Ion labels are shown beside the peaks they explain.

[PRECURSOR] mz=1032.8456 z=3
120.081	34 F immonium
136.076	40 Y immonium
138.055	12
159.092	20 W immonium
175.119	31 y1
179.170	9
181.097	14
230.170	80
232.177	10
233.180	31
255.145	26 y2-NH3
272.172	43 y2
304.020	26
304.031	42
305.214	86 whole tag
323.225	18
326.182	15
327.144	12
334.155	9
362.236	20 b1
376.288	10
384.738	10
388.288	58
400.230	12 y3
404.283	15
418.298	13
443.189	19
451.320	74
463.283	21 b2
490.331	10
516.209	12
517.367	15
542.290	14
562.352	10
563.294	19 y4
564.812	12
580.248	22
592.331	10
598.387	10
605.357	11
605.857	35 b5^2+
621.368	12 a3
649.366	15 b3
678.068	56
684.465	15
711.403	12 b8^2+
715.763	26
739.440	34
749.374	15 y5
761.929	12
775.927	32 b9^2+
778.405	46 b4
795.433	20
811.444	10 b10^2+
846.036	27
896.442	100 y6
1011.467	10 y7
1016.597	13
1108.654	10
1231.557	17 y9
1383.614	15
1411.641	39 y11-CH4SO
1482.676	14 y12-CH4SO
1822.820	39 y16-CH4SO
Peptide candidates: {"(tmtpro)-GTWEK(tmtpro)PGGEAPM(ox)GYDFWYQPR": "99%"}
PTMs: a TMTpro tag on the N-terminus, a TMTpro tag on K5 and oxidation on M12 | Mass error: +1.7 ppm | Intensity explained: 47% | Source protein: Methanethiol oxidase (Selenbp1, Q8VIF7) | Location: 175-195 | Order taken from the database: P6-G8, P11-M12, G13-Y14

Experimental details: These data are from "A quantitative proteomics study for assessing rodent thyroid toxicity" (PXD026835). Organism of origin: Rattus norvegicus. Recorded for this sample: strain: Wistar (RjHan:WI), male; material: liver; fraction: 2. The sample was digested using trypsin. The fragmentation method was HCD, and the measurements were made on Q Exactive HF.